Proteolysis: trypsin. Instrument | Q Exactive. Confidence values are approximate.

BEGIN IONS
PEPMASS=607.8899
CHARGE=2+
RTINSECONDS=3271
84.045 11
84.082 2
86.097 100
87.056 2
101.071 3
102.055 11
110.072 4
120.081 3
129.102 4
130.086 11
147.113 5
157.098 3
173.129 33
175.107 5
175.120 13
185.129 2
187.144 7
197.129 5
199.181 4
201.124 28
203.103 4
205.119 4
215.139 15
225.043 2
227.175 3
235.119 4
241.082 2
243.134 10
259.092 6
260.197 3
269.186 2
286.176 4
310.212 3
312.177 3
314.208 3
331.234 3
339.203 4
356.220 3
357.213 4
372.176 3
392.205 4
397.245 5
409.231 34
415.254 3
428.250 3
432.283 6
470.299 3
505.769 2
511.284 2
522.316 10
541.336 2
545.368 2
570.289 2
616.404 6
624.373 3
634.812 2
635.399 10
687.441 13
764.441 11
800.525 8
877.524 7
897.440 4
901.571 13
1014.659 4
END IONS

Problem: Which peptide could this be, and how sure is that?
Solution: SLITLAALTALK, probability 99%

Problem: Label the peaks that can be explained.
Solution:
imm(K-17)	84.082
imm(L/I)	86.097
y1-18	129.102
y1-17	130.086
y1	147.113
a2	173.129
LA internal	185.129
IT-28 internal	187.144
IT-18 internal	197.129
LI-28 internal	199.181
b2	201.124
IT internal	215.139
LI internal	227.175
y2	260.197
TLA internal	286.176
b3	314.208
y3	331.234
TLAA internal	357.213
b4-18	397.245
b4	415.254
y4	432.283
y5	545.368
y6	616.404
y7	687.441
y8	800.525
y9	901.571
y10	1014.659

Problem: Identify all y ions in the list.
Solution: y1, y2, y3, y4, y5, y6, y7, y8, y9 and y10.

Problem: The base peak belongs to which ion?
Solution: The signal at m/z 86.097 is annotated imm(L/I): the immonium ion of leucine or isoleucine.

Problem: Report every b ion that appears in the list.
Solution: b2, b3 and b4.

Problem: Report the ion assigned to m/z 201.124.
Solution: The peak at m/z 201.124 is assigned to b2, which represents the first 2 residues (SL), charge 1+.